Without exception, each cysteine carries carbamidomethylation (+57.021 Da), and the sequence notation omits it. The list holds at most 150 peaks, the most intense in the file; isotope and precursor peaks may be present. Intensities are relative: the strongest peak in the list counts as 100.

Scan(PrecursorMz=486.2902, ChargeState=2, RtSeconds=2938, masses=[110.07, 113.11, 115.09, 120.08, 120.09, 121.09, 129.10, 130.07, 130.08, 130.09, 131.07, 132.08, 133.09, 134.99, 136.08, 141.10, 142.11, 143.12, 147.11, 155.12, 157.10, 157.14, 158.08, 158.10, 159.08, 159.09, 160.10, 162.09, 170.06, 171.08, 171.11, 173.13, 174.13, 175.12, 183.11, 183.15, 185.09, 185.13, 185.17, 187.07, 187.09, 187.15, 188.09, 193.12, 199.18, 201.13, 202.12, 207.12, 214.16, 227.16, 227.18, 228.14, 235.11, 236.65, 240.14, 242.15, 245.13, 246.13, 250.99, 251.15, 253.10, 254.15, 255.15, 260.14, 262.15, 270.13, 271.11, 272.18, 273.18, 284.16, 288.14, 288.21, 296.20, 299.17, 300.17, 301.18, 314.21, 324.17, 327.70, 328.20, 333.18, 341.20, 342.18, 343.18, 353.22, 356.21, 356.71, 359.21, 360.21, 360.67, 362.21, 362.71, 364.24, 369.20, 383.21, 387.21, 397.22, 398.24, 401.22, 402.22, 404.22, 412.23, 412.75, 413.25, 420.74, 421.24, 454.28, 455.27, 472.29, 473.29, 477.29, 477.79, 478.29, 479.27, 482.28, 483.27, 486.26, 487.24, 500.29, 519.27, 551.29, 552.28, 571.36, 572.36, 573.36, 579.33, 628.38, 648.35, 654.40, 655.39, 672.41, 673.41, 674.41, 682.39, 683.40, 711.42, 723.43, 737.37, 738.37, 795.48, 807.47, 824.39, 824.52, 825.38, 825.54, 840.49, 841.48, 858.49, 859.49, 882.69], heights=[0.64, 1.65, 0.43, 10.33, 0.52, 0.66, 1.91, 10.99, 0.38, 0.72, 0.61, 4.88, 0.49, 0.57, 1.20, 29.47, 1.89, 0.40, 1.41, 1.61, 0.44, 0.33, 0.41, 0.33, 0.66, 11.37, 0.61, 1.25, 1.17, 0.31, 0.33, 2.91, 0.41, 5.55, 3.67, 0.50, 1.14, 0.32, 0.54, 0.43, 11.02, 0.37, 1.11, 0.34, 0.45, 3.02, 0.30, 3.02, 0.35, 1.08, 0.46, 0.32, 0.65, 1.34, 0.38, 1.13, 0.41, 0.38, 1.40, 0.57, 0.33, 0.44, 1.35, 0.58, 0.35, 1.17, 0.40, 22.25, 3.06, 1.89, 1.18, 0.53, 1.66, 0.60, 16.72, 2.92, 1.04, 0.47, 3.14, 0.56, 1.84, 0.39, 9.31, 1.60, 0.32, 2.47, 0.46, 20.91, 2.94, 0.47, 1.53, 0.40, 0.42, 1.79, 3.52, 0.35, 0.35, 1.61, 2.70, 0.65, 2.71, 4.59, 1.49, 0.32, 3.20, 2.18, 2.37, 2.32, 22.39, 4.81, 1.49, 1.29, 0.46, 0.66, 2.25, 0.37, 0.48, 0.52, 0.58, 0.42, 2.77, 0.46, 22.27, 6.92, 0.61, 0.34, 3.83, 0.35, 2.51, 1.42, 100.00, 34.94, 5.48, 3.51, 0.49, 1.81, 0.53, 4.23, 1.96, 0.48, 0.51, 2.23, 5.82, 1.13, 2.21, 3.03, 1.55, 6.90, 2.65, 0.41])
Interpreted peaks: y1 +R (175.12), y2 +S (262.15), y3 +P (359.21), y4 +L (472.29), y4++ (236.65), y5 +V (571.36), y6 +T (672.41), y7 +W (858.49), b2 +LW (300.17), b3 +T (401.22), b4 +V (500.29), y1-NH3 (158.10), y2-NH3 (245.13), y3-H2O (341.20), y3-NH3 (342.18), y4-H2O (454.28), y4-NH3 (455.27), y4-NH3++ (228.14), y6-H2O (654.40), y6-H2O++ (327.70), y7-H2O (840.49), y7-H2O++ (420.74), y7-NH3++ (421.24), b3-H2O (383.21), b4-H2O (482.28), a2 (272.18), p-H2O++ (477.29), PS-CO internal (157.10), TV-CO internal (173.13), TV-H2O internal (183.11), PS internal (185.09), TV internal (201.13), WT-CO internal (260.14), WT-H2O internal (270.13), WT internal (288.14), TVL-H2O internal (296.20), TVL internal (314.21), imm. W (159.09), imm. W 13C (160.10), TV-CO internal 13C (174.13), a2 13C (273.18), b2 13C (301.18), y6-H2O++ 13C (328.20), y3-NH3 13C (343.18), y3 13C (360.21), y4 13C (473.29), p-H2O++ 13C (477.79), p-H2O++ 13C2 (478.29), y5 13C (572.36), y5 13C2 (573.36), y6 13C (673.41), y6 13C2 (674.41), y7 13C (859.49)
Best candidate: LWTVLPSR
Certainty: very high, 99%
Alternatives: n/a
Modified residues: none
Chemical formula: C46H74N12O11
Cleavages seen: 7 of 7
Taxon: Homo sapiens
Measured neutral mass: 970.566 Da
Residues the ladder does not order: none

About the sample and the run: The biological material was derived from Homo sapiens. Ion dissociation was performed by HCD.